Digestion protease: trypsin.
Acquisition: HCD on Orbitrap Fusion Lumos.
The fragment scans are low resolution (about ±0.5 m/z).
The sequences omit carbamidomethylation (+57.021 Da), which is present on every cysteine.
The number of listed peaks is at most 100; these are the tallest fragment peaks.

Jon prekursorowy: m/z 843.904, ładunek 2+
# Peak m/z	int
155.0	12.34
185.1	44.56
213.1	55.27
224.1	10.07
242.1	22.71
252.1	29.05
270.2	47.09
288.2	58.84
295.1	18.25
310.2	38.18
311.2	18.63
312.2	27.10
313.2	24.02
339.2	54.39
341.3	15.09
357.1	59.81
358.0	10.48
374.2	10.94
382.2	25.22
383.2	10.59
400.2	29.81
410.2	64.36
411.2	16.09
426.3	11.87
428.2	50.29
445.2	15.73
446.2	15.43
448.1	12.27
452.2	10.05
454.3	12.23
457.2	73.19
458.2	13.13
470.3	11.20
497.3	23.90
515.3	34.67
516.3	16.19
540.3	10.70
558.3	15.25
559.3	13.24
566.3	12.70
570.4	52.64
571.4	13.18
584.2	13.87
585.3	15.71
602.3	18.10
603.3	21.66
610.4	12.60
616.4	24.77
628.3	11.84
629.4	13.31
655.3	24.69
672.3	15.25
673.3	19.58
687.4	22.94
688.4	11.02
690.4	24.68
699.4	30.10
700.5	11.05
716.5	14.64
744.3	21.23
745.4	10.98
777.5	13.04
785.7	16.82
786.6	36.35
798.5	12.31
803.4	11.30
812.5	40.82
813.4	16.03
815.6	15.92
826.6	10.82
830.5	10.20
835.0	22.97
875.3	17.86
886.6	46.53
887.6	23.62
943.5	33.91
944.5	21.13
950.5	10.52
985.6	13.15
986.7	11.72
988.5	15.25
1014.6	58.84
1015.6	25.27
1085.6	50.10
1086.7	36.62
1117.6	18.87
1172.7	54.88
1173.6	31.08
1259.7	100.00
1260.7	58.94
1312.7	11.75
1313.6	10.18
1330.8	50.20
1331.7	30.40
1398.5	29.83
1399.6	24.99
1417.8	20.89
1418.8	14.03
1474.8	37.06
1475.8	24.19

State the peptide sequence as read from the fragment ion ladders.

The precursor, m/z 843.904 with charge state 2+, has neutral mass 1685.793 Da.

With water plus a proton (19.018) as the starting point, the y ladder from the C-terminus reads:
y2 310.2: +291.2 = a gap (could be C(+57.02) + M, or K/Q + Y, in either order)
y3 457.2: +147.0 = F
y4 570.4: +113.2 = L/I
y5 699.4: +129.0 = E
y6 812.5: +113.1 = L/I
y7 943.5: +131.0 = M
y8 1014.6: +71.1 = A
y9 1085.6: +71.0 = A
y10 1172.7: +87.1 = S
y11 1259.7: +87.0 = S
y12 1330.8: +71.1 = A
y13 1417.8: +87.0 = S
y14 1474.8: +57.0 = G
Remainder from the last y ion to MH+: 212.0 = a gap (could be D + P, or L/I + V, in either order)

Take a proton (1.007) as the start and read the b series from the N-terminus:
b2 213.1: +212.1 = a gap (could be D + P, or L/I + V, in either order)
b3 270.2: +57.1 = G
b4 357.1: +86.9 = S
b5 428.2: +71.1 = A
b6 515.3: +87.1 = S
b7 602.3: +87.0 = S
b8 673.3: +71.0 = A
b9 744.3: +71.0 = A
b10 875.3: +131.0 = M
b11 988.5: +113.2 = L/I
b12 1117.6: +129.1 = E

From these steps alone: {212.1}GSASSAAMLELF{291.2}. L = Leu or Ile.

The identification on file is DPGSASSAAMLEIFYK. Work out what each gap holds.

212.1 = DP (calculated 212.080)
291.2 = YK (calculated 291.158)
Whole peptide: calculated 1685.797 Da, measured 1685.793.

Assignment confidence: very strong, 99%
Annotated peaks: 1259.7 = y11, 457.2 = y3, 410.2 = b5-H2O, 357.1 = b4, 1260.7 = y11 13C, 1014.6 = y8, 213.1 = b2, 1172.7 = y10, 339.2 = b4-H2O, 570.4 = y4, 428.2 = b5, 1330.8 = y12, 1085.6 = y9, 270.2 = b3, 185.1 = a2, 812.5 = y6, 310.2 = y2, 1474.8 = y14, 1086.7 = y9 13C, 786.6 = y15 2+, 515.3 = b6, 943.5 = y7, 1173.6 = y10 13C, 1331.7 = y12 13C, 699.4 = y5, 400.2 = a5, 252.1 = b3-H2O, 1015.6 = y8 13C, 655.3 = b8-H2O, 1475.8 = y14 13C, 497.3 = b6-H2O, 835.0 = precursor-H2O 2+, 242.1 = a3, 744.3 = b9, 944.5 = y7 13C, 1417.8 = y13, 673.3 = b8, 1117.6 = b12, 602.3 = b7, 875.3 = b10, 516.3 = b6 13C, 411.2 = b5-H2O 13C, 813.4 = y6 13C, 988.5 = b11, 1418.8 = y13 13C, 584.2 = b7-H2O, 571.4 = y4 13C, 458.2 = y3 13C, 1312.7 = y12-H2O, 700.5 = y5 13C, 745.4 = b9 13C, 358.0 = b4 13C, 1313.6 = y12-H2O 13C